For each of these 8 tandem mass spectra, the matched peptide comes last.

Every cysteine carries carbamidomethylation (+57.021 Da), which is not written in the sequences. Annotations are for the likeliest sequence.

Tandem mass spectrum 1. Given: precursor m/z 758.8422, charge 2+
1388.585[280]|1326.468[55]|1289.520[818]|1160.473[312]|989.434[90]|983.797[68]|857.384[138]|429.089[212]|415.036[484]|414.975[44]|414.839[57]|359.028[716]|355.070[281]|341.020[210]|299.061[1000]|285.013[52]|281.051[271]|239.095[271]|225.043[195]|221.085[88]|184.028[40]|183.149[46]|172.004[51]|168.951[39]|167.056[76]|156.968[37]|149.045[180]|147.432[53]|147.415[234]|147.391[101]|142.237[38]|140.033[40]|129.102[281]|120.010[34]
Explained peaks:
y11	1289.520
y10	1160.473
y12	1388.585
y7	857.384
Matches: {"KVEGDMYEMASTR": "good, 90%"}
Elemental formula: C62H101N17O23S2

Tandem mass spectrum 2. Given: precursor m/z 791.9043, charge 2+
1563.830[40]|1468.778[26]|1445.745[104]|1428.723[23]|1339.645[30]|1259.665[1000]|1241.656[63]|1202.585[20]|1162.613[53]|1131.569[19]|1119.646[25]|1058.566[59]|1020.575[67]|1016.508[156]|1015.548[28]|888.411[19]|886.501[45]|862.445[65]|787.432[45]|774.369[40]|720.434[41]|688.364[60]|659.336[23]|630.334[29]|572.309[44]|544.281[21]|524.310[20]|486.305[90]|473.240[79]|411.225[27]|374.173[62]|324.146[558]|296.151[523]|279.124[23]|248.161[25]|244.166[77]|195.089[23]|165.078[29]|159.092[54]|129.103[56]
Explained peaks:
y12	1259.665
b2	324.146
a2	296.151
y13	1445.745
y5	486.305
PFEV internal	473.240
y2	244.166
y12-H2O	1241.656
PFE internal	374.173
y7	688.364
y1-H2O	129.103
imm W	159.092
y11	1162.613
y9	886.501
y8	787.432
PFEVV internal	572.309
b12	1339.645
y12^2	630.334
y10	1015.548
y13-NH3	1428.723
Matches: {"HWPFEVVSDGGKPK": "firm, 99%"}
Elemental formula: C74H107N19O20

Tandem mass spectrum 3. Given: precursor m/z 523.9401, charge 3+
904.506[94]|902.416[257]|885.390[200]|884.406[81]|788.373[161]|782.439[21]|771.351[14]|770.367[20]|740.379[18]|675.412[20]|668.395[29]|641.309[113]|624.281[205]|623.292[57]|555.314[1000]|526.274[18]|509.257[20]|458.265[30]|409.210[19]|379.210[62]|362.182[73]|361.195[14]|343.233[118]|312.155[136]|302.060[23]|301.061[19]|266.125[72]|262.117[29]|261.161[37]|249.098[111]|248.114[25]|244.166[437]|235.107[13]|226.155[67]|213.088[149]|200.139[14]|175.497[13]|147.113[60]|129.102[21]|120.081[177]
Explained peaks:
y5	555.314
y2	244.166
b7	902.416
b5-NH3	624.281
b7-NH3	885.390
imm F	120.081
b6	788.373
PD internal	213.088
b5-H2O^2	312.155
y3	343.233
b5	641.309
b2-NH3	249.098
b7-H2O	884.406
b3-NH3	362.182
b2	266.125
y2-H2O	226.155
b3	379.210
y1	147.113
b5-H2O	623.292
LF internal	261.161
y4	458.265
FN internal	262.117
y6	668.395
b2-H2O	248.114
y7	782.439
y1-H2O	129.102
b4-NH3	509.257
b6-H2O	770.367
PDVP internal	409.210
b4	526.274
b6-NH3	771.351
b3-H2O	361.195
Matches: {"QHLFDFNIPDVPK": "firm, 99%"}
Elemental formula: C74H108N18O20; From protein: Vam6/Vps39-like protein (LOC113496082, A0A7E5VRT2); Species: Trichoplusia ni

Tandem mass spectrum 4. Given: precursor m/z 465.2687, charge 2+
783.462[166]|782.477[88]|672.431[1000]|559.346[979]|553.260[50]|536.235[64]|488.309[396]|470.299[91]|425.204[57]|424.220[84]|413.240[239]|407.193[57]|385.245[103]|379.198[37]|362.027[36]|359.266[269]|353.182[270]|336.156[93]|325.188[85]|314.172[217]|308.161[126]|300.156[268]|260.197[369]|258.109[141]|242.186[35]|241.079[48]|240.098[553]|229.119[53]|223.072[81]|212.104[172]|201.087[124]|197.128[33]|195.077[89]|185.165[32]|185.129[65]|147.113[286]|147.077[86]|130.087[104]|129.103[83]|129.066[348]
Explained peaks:
y6	672.431
y5	559.346
b2-H2O	240.098
y4	488.309
y2	260.197
y1	147.113
b3-H2O	353.182
y3	359.266
AEV internal	300.156
LAEV internal	413.240
LAE internal	314.172
y7-NH3	783.462
b2	258.109
AE internal	201.087
y1-NH3	130.087
y4-H2O	470.299
y7-H2O	782.477
b4-H2O	424.220
y1-H2O	129.103
LA internal	185.129
b4-NH3	425.204
EV internal	229.119
b5-H2O	553.260
y2-H2O	242.186
Matches: {"EQLAEVIK": "firm, 99%"}
Elemental formula: C41H72N10O14

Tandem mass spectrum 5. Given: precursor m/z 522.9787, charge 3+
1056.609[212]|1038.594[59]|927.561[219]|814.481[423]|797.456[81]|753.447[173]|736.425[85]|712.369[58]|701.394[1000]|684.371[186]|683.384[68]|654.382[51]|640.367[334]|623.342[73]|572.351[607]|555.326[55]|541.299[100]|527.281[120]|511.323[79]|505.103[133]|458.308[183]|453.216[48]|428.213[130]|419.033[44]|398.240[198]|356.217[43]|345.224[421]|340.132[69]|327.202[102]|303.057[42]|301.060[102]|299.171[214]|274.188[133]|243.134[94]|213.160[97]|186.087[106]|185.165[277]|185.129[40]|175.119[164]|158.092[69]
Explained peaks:
y6	701.394
y5	572.351
y7	814.481
y3	345.224
b6	640.367
a2	185.165
y8	927.561
INA internal	299.171
y9	1056.609
b4	398.240
y6-NH3	684.371
y4	458.308
b7	753.447
y1	175.119
y2	274.188
NALE internal	428.213
NA internal	186.087
b3	327.202
b2	213.160
LE internal	243.134
b7-NH3	736.425
y7-NH3	797.456
b5	511.323
b6-NH3	623.342
y1-NH3	158.092
y6-H2O	683.384
y9-H2O	1038.594
y5-NH3	555.326
LEL internal	356.217
AL internal	185.129
Matches: {"VINALELLENLAVR": "firm, 99%"}
Elemental formula: C70H123N19O21

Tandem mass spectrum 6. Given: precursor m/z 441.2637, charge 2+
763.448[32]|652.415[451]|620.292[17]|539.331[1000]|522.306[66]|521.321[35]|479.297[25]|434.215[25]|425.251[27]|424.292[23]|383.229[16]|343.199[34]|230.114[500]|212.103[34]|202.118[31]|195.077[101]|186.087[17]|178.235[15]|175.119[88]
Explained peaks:
y5	539.331
b2	230.114
y6	652.415
y1	175.119
y5-NH3	522.306
b2-H2O	212.103
b3	343.199
y7-NH3	763.448
a2	202.118
y4-NH3	425.251
Matches: {"TQLPPGLR": "good, 90%"}
Elemental formula: C39H68N12O11; From protein: UDP-glucose:glycoprotein glucosyltransferase (LOC113492729, A0A7E5VCZ8); Species: Trichoplusia ni

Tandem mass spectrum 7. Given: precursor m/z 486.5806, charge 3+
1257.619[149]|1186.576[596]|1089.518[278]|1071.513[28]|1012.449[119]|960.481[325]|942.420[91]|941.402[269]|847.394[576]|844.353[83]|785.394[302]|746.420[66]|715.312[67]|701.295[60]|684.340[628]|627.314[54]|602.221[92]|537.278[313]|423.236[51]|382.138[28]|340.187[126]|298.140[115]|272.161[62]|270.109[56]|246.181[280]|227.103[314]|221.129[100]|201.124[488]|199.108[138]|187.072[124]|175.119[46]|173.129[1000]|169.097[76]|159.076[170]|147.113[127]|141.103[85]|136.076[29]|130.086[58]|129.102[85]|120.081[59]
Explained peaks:
a2	173.129
y10	1186.576
y7	847.394
b2	201.124
y8	960.481
PE internal	227.103
y2	246.181
y9	1089.518
y11	1257.619
PE-CO internal	199.108
y1	147.113
PEI internal	340.187
APE internal	298.140
AP-CO internal	141.103
y1-H2O	129.102
AP internal	169.097
b3	272.161
y1-NH3	130.086
y5	627.314
imm Y	136.076
y9-H2O	1071.513
HED internal	382.138
Matches: {"SLAPEIYGHEDVK": "firm, 99%"}
Elemental formula: C65H100N16O22

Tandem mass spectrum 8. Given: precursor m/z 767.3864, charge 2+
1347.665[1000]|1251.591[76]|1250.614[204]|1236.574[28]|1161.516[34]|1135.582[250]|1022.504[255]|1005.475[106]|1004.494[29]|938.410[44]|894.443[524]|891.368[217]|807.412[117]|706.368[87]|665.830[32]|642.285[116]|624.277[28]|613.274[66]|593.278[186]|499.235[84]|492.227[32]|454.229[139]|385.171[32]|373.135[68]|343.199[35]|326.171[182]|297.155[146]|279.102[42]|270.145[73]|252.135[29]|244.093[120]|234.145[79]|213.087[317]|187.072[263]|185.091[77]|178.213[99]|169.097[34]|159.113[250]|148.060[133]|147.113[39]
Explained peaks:
y12	1347.665
y8	894.443
PD internal	213.087
y9	1022.504
a2	159.113
y10	1135.582
y11	1250.614
y5	593.278
PDL internal	326.171
PDLQ internal	454.229
y7	807.412
y9-NH3	1005.475
y6	706.368
y2	234.145
PD-CO internal	185.091
y1	147.113
b2-H2O	169.097
y4	492.227
y12-NH3^2	665.830
y9-H2O	1004.494
Matches: {"SVPDLQSTITEESK": "firm, 99%"}
Elemental formula: C64H108N16O27; From protein: non-specific protein-tyrosine kinase (LOC113495638, A0A7E5VPK7); Species: Trichoplusia ni

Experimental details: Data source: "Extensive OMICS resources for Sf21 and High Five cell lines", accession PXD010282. Organisms in this study: Spodoptera frugiperda and Trichoplusia ni. The peptides come from proteins digested with trypsin. The peak lists were processed by MaxQuant, which moves fragments of known charge to their 1+ m/z.